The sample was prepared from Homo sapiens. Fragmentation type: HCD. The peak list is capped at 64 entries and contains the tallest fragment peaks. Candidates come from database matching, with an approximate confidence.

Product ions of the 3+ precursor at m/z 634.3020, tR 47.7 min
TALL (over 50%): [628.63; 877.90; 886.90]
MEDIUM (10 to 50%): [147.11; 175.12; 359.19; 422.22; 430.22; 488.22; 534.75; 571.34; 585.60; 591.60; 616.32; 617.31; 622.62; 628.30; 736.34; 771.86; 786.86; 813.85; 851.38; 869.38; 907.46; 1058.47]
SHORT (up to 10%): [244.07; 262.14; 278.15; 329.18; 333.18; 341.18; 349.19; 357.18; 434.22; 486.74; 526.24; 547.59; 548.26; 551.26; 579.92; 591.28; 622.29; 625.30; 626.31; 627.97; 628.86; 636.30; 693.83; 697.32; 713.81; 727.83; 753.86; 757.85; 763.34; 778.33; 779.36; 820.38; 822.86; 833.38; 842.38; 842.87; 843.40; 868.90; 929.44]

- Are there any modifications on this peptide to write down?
  Negative.

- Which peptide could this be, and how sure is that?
  KAEGEREEEGRAEAPDK [99%]

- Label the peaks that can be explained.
  147.11 (y1); 262.14 (y2); 329.18 (b3); 341.18 (y3-H2O); 359.19 (y3); 422.22 (y8 2+); 430.22 (y4); 486.74 (y9 2+); 551.26 (y10 2+); 591.60 (y16 3+); 628.30 (parent-H2O 3+); 628.63 (parent-NH3 3+); 636.30 (b11 2+); 693.83 (y12 2+); 727.83 (b13-NH3 2+); 736.34 (b13 2+); 763.34 (b14-NH3 2+); 771.86 (b14 2+); 786.86 (y14 2+); 820.38 (b15 2+); 842.38 (y15-H2O 2+); 842.87 (y15-NH3 2+); 851.38 (y15 2+); 868.90 (b16-H2O 2+); 869.38 (b16-NH3 2+); 877.90 (b16 2+); 886.90 (y16 2+); 929.44 (b8); 1058.47 (b9)